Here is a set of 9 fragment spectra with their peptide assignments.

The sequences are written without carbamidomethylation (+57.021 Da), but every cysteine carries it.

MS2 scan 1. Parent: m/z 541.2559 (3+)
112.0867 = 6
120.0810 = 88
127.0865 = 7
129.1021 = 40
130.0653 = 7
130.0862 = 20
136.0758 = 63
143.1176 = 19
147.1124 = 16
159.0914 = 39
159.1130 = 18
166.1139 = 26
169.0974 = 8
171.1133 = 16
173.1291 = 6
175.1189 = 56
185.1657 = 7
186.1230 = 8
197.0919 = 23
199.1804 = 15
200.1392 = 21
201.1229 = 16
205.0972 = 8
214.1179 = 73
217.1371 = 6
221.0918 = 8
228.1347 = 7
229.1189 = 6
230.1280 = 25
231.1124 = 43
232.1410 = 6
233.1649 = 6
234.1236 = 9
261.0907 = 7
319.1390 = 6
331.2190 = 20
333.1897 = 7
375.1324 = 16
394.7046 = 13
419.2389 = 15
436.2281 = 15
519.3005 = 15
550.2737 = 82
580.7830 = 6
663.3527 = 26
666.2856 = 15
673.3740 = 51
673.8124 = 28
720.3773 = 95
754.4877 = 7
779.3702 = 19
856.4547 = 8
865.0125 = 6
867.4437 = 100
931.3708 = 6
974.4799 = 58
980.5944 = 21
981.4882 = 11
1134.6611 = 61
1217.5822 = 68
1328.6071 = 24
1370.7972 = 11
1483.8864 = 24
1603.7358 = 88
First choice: QFEGWWDVQDRR [almost certain, 99%]
Ion assignments:
| m/z | ion |
|---|---|
| 175.12 | y1 +R |
| 331.22 | y2 +R |
| 166.11 | y2++ |
| 673.37 | y5 +VQD |
| 394.70 | y6++ +D |
| 974.48 | y7 +W |
| 580.78 | y8++ +W |
| 1217.58 | y9 +G |
| 673.81 | y10++ +E |
| 1328.61 | y10-H2O |
| 931.37 | b7-H2O |
| 112.09 | imm R-NH3 |
| 120.08 | imm F |
| 159.09 | imm W |

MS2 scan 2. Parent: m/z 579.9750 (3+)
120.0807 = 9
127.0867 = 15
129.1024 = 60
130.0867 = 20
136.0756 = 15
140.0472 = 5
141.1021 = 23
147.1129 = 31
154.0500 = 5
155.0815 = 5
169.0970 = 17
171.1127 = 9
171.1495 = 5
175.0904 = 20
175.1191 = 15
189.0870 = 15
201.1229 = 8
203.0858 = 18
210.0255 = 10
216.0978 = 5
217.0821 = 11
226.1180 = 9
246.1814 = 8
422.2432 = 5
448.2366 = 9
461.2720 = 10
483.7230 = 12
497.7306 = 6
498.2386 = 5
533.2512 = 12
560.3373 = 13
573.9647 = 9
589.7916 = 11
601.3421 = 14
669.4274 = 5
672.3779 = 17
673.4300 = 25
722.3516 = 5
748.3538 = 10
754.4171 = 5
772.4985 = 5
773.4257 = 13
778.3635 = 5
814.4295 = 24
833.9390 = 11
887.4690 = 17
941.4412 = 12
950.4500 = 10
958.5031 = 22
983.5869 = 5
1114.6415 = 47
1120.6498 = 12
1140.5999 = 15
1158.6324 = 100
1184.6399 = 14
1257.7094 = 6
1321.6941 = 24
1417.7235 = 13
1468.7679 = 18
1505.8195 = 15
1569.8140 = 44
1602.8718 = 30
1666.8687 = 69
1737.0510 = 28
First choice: APTFHHM[+15.9949]QVLVNTVK [highly likely, 95%]
Ion assignments:
| m/z | ion |
|---|---|
| 147.11 | y1 +K |
| 246.18 | y2 +V |
| 461.27 | y4 +NT |
| 560.34 | y5 +V |
| 673.43 | y6 +L |
| 772.50 | y7 +V |
| 1184.64 | y10 +HM[+15.9949]Q |
| 1321.69 | y11 +H |
| 1468.77 | y12 +F |
| 1569.81 | y13 +T |
| 1666.87 | y14 +P |
| 833.94 | y14++ |
| 169.10 | b2 +AP |
| 483.72 | b8++ |
| 533.25 | b9++ +V |
| 589.79 | b10++ +L |
| 129.10 | y1-H2O |
| 130.09 | y1-NH3 |
| 983.59 | y9-CH4SO |
| 1120.65 | y10-CH4SO |
| 1257.71 | y11-CH4SO |
| 1505.82 | y13-CH4SO |
| 1602.87 | y14-CH4SO |
| 141.10 | a2 |
| 573.96 | precursor-H2O+++ |
| 120.08 | imm F |

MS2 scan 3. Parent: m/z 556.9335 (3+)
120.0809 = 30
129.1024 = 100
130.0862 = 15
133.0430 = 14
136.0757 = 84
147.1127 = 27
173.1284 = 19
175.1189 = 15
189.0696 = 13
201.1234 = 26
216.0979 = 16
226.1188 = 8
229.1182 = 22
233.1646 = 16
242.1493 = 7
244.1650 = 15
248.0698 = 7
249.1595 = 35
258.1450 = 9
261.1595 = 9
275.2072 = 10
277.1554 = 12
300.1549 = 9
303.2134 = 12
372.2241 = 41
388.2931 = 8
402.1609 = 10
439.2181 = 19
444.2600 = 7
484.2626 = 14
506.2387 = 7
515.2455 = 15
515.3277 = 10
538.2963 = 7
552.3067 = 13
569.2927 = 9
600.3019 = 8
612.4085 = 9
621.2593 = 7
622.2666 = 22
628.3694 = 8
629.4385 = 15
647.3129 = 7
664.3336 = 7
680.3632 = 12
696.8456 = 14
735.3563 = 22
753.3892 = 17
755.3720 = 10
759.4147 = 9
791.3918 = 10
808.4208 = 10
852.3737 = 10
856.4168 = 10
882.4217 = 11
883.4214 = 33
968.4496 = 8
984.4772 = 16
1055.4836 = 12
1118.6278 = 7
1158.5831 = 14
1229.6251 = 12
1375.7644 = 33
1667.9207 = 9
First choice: SQGEIVSCQQIYEK [almost certain, 99%]
Ion assignments:
| m/z | ion |
|---|---|
| 147.11 | y1 +K |
| 439.22 | y3 +YE |
| 552.31 | y4 +I |
| 680.36 | y5 +Q |
| 808.42 | y6 +Q |
| 968.45 | y7 +C |
| 1055.48 | y8 +S |
| 216.10 | b2 +SQ |
| 402.16 | b4 +GE |
| 515.25 | b5 +I |
| 129.10 | y1-H2O |
| 130.09 | y1-NH3 |
| 258.15 | y2-H2O |
| 300.15 | int GEI |
| 133.04 | imm C(cam) |
| 136.08 | imm Y |

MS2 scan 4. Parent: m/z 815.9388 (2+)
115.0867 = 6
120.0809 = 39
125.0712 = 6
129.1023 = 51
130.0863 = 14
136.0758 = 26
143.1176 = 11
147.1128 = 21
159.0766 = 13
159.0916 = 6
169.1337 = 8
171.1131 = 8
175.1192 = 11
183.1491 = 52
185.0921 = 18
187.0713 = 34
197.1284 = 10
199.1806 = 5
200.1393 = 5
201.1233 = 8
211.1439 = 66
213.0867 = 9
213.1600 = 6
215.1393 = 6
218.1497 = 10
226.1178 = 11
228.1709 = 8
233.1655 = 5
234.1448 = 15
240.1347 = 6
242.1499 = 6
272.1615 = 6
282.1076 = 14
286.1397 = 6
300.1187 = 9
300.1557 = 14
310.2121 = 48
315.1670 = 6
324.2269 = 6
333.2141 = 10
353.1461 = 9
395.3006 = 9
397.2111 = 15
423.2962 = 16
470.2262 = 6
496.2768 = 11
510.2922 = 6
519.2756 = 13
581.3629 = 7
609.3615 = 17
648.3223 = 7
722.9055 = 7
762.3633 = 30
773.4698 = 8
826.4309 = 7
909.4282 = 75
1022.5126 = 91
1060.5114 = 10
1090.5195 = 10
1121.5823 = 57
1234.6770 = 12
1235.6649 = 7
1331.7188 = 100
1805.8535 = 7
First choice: GELPLVIFNEGEVSK [almost certain, 99%]
Ion assignments:
| m/z | ion |
|---|---|
| 147.11 | y1 +K |
| 234.14 | y2 +S |
| 333.21 | y3 +V |
| 519.28 | y5 +GE |
| 648.32 | y6 +E |
| 762.36 | y7 +N |
| 909.43 | y8 +F |
| 1022.51 | y9 +I |
| 1121.58 | y10 +V |
| 1234.68 | y11 +L |
| 1331.72 | y12 +P |
| 722.91 | y13++ +L |
| 187.07 | b2 +GE |
| 300.16 | b3 +L |
| 397.21 | b4 +P |
| 510.29 | b5 +L |
| 609.36 | b6 +V |
| 129.10 | y1-H2O |
| 130.09 | y1-NH3 |
| 159.08 | a2 |
| 272.16 | a3 |
| 581.36 | a6 |
| 183.15 | int LP-CO |
| 211.14 | int LP |
| 213.16 | int LV |
| 286.14 | int GEV |
| 310.21 | int PLV |
| 324.23 | int LPL |
| 423.30 | int LPLV |
| 120.08 | imm F |

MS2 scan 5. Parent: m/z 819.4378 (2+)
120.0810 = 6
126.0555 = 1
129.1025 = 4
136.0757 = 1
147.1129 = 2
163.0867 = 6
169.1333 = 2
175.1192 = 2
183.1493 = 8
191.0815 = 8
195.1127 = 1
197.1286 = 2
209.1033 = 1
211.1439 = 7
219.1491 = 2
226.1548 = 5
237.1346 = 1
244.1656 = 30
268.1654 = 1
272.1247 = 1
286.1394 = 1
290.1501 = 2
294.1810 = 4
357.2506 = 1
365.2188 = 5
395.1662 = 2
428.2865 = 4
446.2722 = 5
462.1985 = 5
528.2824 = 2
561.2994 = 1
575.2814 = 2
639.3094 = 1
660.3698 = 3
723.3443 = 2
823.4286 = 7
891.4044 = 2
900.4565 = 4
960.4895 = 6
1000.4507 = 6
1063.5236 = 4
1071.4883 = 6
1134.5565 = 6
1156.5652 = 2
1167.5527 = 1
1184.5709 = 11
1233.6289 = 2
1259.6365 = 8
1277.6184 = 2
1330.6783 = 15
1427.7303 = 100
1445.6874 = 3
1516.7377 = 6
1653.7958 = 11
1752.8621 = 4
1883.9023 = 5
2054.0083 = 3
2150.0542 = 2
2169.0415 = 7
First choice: PLPPVAYGNWDALPK [almost certain, 99%]
Ion assignments:
| m/z | ion |
|---|---|
| 147.11 | y1 +K |
| 244.17 | y2 +P |
| 357.25 | y3 +L |
| 428.29 | y4 +A |
| 900.46 | y8 |
| 1063.52 | y9 +Y |
| 1134.56 | y10 +A |
| 1233.63 | y11 +V |
| 1330.68 | y12 +P |
| 1427.73 | y13 +P |
| 211.14 | b2 +PL |
| 129.10 | y1-H2O |
| 226.15 | y2-H2O |
| 183.15 | a2 |
| 169.13 | int PV-CO |
| 195.11 | int PP |
| 197.13 | int PV |
| 268.17 | int PVA |
| 294.18 | int PPV |
| 365.22 | int PPVA |
| 528.28 | int PPVAY |
| 136.08 | imm Y |

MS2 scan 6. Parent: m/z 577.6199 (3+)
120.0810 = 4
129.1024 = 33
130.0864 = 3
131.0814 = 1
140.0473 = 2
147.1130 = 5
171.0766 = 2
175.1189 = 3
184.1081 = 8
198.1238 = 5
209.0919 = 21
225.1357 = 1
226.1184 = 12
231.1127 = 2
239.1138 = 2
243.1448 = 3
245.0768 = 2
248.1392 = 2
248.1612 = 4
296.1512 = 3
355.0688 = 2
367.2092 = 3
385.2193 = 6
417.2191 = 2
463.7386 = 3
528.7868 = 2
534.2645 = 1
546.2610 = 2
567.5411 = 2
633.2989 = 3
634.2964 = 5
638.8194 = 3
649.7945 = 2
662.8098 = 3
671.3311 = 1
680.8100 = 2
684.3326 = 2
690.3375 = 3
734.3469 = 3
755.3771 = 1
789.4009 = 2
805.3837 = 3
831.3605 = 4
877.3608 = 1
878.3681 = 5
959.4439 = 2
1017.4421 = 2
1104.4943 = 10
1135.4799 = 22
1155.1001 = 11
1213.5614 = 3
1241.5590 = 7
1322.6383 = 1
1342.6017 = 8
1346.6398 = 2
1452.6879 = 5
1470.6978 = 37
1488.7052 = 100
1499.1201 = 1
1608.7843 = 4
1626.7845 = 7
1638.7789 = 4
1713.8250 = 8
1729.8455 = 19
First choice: NKPDRSEVASFDHTK [almost certain, 99%]
Ion assignments:
| m/z | ion |
|---|---|
| 147.11 | y1 +K |
| 248.16 | y2 +T |
| 385.22 | y3 +H |
| 734.35 | y6 +SFD |
| 805.38 | y7 +A |
| 638.82 | y11++ |
| 1488.71 | y13 +PD |
| 243.14 | b2 +NK |
| 463.74 | b8++ |
| 1346.64 | b12 |
| 129.10 | y1-H2O |
| 130.09 | y1-NH3 |
| 367.21 | y3-H2O |
| 184.11 | y3-H2O++ |
| 1470.70 | y13-H2O |
| 225.14 | b2-H2O |
| 226.12 | b2-NH3 |
| 534.26 | b10-NH3++ |
| 239.11 | int HT |
| 684.33 | int PDRSEV |
| 120.08 | imm F |

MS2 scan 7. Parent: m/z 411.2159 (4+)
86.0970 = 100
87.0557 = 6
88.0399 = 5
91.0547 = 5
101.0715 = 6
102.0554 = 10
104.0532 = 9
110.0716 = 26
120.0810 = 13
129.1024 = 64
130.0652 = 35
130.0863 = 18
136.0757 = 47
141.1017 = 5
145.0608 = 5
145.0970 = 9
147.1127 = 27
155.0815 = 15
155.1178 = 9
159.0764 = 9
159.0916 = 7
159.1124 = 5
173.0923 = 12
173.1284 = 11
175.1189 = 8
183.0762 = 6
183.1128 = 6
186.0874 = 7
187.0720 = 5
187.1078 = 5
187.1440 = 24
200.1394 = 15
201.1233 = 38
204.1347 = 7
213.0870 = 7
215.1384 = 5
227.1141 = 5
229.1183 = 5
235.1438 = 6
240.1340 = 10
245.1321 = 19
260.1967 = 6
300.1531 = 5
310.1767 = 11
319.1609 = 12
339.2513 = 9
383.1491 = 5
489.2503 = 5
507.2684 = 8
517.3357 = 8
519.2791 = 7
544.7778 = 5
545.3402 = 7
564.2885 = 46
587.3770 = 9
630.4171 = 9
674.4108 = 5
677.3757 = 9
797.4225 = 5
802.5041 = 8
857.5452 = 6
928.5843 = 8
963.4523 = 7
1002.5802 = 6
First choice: SRSWTNIKDIMYK [highly likely, 90%]
Ion assignments:
| m/z | ion |
|---|---|
| 147.11 | y1 +K |
| 310.18 | y2 +Y |
| 797.42 | y6 |
| 544.78 | b9++ |
| 129.10 | y1-H2O |
| 130.09 | y1-NH3 |
| 227.11 | b2-NH3 |
| 86.10 | imm L/I |
| 87.06 | imm N |
| 88.04 | imm D |
| 104.05 | imm M |
| 136.08 | imm Y |
| 159.09 | imm W |

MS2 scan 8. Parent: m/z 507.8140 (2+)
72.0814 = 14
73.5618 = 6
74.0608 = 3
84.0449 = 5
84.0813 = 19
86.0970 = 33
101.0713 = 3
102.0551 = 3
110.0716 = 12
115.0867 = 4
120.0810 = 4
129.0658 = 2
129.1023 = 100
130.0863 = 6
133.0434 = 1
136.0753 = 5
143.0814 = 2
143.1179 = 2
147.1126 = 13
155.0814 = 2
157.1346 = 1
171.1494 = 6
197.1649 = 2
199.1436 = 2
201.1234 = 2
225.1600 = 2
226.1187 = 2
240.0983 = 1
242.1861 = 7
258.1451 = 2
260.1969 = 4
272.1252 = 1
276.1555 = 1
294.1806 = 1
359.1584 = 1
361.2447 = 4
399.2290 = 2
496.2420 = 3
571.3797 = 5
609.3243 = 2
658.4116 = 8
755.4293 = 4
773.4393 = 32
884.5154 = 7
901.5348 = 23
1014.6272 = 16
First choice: LKDSPITIK [almost certain, 99%]
Ion assignments:
| m/z | ion |
|---|---|
| 147.11 | y1 +K |
| 260.20 | y2 +I |
| 361.24 | y3 +T |
| 571.38 | y5 +PI |
| 658.41 | y6 +S |
| 773.44 | y7 +D |
| 901.53 | y8 +K |
| 242.19 | b2 +LK |
| 755.43 | b7 |
| 129.10 | y1-H2O |
| 130.09 | y1-NH3 |
| 884.52 | y8-NH3 |
| 225.16 | b2-NH3 |
| 74.06 | imm T |
| 84.08 | imm K-NH3 |
| 86.10 | imm L/I |

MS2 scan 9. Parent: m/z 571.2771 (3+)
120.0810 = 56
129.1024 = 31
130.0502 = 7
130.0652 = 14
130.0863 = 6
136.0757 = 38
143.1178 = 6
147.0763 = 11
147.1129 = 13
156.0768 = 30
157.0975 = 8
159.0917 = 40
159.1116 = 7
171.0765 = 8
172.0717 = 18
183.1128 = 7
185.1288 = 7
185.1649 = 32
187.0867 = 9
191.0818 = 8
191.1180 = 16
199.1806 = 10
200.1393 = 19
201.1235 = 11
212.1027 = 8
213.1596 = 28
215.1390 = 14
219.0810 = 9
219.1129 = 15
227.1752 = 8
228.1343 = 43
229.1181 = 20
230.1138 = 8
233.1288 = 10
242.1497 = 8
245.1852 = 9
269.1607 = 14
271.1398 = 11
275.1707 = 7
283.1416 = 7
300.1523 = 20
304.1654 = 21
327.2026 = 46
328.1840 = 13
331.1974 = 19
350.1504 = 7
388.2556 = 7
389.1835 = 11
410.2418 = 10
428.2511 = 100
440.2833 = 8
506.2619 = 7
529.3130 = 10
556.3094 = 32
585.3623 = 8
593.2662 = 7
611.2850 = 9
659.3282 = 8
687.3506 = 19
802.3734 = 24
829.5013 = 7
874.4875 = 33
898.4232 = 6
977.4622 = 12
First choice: FATQYWIDMGAPPSK [almost certain, 99%]
Ion assignments:
| m/z | ion |
|---|---|
| 147.11 | y1 +K |
| 331.20 | y3 +PS |
| 428.25 | y4 +P |
| 556.31 | y6 +GA |
| 687.35 | y7 +M |
| 802.37 | y8 +D |
| 219.11 | b2 +FA |
| 611.29 | b5 +TQY |
| 129.10 | y1-H2O |
| 130.09 | y1-NH3 |
| 157.10 | y3-H2O++ |
| 410.24 | y4-H2O |
| 593.27 | b5-H2O |
| 191.12 | a2 |
| 120.08 | imm F |
| 136.08 | imm Y |
| 159.09 | imm W |

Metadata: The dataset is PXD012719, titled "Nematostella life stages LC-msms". The sample originates from Nematostella vectensis. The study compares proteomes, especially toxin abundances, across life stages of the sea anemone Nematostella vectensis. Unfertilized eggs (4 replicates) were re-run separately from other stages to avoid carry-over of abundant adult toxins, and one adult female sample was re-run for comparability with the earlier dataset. The digest was prepared with trypsin. Data acquired on Q Exactive. Processing: isotope clusters collapsed and converted to charge 1; other peaks left as measured.